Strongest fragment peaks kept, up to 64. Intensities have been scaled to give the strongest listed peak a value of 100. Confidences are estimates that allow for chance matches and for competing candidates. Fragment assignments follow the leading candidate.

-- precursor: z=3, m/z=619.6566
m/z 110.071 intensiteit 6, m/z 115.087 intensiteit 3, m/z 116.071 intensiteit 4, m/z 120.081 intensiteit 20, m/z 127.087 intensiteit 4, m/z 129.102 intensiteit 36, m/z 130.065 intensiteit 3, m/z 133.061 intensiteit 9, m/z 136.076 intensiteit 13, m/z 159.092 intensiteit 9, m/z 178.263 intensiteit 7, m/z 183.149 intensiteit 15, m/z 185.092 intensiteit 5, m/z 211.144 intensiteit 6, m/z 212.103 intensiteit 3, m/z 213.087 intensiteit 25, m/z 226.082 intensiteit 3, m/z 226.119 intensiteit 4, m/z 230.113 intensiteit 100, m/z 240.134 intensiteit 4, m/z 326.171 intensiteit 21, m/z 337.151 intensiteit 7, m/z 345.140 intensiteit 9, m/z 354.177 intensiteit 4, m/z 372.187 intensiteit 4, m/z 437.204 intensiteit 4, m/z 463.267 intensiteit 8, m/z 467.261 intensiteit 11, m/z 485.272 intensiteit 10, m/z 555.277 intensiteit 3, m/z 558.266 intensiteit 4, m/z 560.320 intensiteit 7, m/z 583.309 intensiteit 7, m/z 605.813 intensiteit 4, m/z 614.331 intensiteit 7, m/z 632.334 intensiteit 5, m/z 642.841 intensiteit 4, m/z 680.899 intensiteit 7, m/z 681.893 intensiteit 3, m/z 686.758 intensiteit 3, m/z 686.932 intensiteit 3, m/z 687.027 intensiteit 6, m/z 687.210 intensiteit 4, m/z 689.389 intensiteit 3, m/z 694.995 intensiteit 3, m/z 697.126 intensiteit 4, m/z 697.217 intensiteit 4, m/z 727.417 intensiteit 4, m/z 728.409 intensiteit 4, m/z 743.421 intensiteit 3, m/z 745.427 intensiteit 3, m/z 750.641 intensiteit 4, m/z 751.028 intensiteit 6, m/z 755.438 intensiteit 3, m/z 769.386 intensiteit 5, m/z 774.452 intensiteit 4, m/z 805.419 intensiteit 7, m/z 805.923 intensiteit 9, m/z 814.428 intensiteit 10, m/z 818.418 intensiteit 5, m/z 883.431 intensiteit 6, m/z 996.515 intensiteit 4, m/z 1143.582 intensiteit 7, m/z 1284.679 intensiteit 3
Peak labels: 133.061 [y1], 230.113 [y2], 345.140 [y3], 555.277 [y5], 372.187 [b3], 485.272 [b4], 632.334 [b5], 745.427 [b6], 814.428 [b13 2+], 212.103 [y2-H2O], 213.087 [y2-NH3], 226.082 [b2-H2O], 354.177 [b3-H2O], 467.261 [b4-H2O], 614.331 [b5-H2O], 727.417 [b6-H2O], 1284.679 [b10-H2O], 642.841 [b10-H2O 2+], 805.419 [b13-H2O 2+], 183.149 [internal PL-CO], 211.144 [internal PL], 326.171 [internal PLD], 558.266 [internal NWKE], 120.081 [immonium F], 159.092 [immonium W], 805.923 [b13-H2O 2+ isotope]
Shortlist:
#1 ENKIFLNWKEPLDPN (confidence 0.99)
PTMs: none; Molecular formula: C86H129N21O25; Calculated monoisotopic mass: 1855.9468 Da; Matched intensity: 59%; Bonds covered: 8 of 14; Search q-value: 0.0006; Order not fixed by the main ion series: E1-K3, N7-E10, P11-L12

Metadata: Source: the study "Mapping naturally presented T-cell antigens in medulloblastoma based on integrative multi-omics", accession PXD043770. The material is from Homo sapiens. Recorded for this sample: material: brain tumor tissue; clinical group: medulloblastoma; extract: HLA class II immunoprecipitation (Tü39 and L243). Protease treatment was omitted before the peptides were measured. Precursors were fragmented using HCD; instrument: Orbitrap Fusion Lumos.